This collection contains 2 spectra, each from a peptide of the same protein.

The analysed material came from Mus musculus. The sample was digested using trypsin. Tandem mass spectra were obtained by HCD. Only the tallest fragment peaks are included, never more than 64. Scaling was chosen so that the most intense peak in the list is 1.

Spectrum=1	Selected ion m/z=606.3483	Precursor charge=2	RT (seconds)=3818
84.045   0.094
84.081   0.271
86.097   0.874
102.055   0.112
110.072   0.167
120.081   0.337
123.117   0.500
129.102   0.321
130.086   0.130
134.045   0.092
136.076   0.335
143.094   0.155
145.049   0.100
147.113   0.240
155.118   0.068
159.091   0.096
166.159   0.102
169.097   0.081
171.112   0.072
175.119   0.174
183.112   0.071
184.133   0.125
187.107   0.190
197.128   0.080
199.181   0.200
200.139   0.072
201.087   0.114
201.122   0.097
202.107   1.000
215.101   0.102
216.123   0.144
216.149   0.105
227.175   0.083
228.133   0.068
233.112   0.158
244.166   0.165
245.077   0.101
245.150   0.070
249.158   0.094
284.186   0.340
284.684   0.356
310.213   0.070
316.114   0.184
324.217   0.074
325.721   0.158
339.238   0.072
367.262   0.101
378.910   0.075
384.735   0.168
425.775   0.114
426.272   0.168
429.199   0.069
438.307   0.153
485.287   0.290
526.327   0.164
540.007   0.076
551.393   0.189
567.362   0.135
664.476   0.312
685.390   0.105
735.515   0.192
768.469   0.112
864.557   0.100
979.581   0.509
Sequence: KPLVIIAEDVD - confident
Ion assignments: 86.097 -> immonium L/I | 979.581 -> b9 | 664.476 -> b6 | 84.081 -> immonium K-NH3 | 735.515 -> b7 | 551.393 -> b5 | 316.114 -> internal-AED | 233.112 -> y2 | 438.307 -> b4 | 102.055 -> immonium E | 215.101 -> y2-H2O | 864.557 -> b8 | 84.045 -> immonium E-H2O | 134.045 -> y1 | 339.238 -> b3 | 310.213 -> internal-PLV | 429.199 -> internal-IAED

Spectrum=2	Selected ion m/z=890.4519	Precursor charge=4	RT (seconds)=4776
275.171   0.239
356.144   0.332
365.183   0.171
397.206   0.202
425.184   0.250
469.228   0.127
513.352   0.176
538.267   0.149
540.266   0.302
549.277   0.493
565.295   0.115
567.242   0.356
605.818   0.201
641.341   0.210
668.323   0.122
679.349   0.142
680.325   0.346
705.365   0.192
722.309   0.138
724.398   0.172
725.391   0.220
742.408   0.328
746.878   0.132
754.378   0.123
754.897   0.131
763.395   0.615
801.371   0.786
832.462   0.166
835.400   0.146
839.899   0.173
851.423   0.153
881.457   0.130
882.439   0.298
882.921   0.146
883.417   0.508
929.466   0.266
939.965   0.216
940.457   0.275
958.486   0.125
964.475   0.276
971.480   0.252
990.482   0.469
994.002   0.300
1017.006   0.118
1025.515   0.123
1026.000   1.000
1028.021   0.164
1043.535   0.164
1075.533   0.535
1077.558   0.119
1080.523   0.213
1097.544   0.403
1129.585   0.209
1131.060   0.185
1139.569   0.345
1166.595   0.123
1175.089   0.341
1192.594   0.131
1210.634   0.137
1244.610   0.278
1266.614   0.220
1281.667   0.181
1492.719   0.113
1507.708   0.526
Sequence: QSKPVTTPEEIAQVATISAN(+0.98)GDKDIGNIISDAM(+15.99)K - probable
Ion assignments: 1026.000 -> y20^2+ | 1075.533 -> y21^2+ | 883.417 -> y17^2+ | 549.277 -> b10^2+ | 990.482 -> y19^2+ | 1097.544 -> b10 | 567.242 -> y5 | 680.325 -> y6 | 1139.569 -> y22^2+ | 1175.089 -> y23^2+ | 356.144 -> internal-PEE | 742.408 -> b7 | 540.266 -> b10-H2O^2+ | 994.002 -> y20-CH4SO^2+ | 964.475 -> y9 | 725.391 -> b7-NH3 | 939.965 -> y18^2+ | 1080.523 -> b10-NH3 | 641.341 -> b12^2+ | 397.206 -> y7^2+ | 605.818 -> b11^2+ | 705.365 -> b13^2+ | 1131.060 -> y22-NH3^2+ | 1281.667 -> b12 | 839.899 -> y16^2+ | 724.398 -> b7-H2O | 365.183 -> y3 | 1043.535 -> y21-CH4SO^2+ | 1210.634 -> b11 | 746.878 -> y14^2+ | 1192.594 -> y11 | 754.897 -> b14^2+ | 469.228 -> internal-PEEI | 958.486 -> y19-CH4SO^2+ | 1025.515 -> b20-NH3^2+ | 668.323 -> internal-PEEIAQ | 1077.558 -> y10 | 1017.006 -> y20-H2O^2+ | 1492.719 -> y14

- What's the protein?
  60 kDa heat shock protein, mitochondrial (Hspd1, P63038).

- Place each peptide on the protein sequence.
  QSKPVTTPEEIAQVATISANGDKDIGNIISDAMK (158-191), KPLVIIAEDVD (269-279).

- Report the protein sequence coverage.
  Out of 573 residues, 45; that is 8%.